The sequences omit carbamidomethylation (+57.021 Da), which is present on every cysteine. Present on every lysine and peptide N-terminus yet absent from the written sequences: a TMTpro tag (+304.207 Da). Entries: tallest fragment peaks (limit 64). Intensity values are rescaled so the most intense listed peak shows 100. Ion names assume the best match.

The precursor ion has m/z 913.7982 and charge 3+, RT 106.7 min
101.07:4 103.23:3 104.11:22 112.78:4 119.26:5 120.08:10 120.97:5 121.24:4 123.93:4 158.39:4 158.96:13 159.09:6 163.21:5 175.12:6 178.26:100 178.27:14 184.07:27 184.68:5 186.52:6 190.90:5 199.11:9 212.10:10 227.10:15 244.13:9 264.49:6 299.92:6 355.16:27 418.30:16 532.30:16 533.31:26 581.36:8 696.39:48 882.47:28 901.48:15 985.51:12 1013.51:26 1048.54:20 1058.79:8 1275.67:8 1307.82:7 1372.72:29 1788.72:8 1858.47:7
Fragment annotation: 101.07 immonium Q | 120.08 immonium F | 159.09 immonium W | 175.12 y1 | 355.16 internal-PEQ | 418.30 b1 | 581.36 b2 | 696.39 b3 | 882.47 b4 | 901.48 y7 | 985.51 a5 | 1013.51 b5 | 1048.54 y8 | 1275.67 y10 | 1372.72 y11
Match: IYDWMPEQPNIFQVEQLER (0.99)
Mods: only the fixed ones
Molecular formula: C119[13C]7H188N28[15N]2O36S
Explained intensity: 43%
Organism: Mus musculus
Observed mass: 2738.373 Da
Order taken from the database: P6-Q8, N10-I11, Q13-E18

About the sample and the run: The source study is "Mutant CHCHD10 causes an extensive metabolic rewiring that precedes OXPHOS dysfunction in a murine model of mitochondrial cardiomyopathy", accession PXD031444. This sample is of Mus musculus origin. Protein cleavage by trypsin. The peptide ions were fragmented by HCD; the mass spectrometer was Orbitrap Fusion Lumos.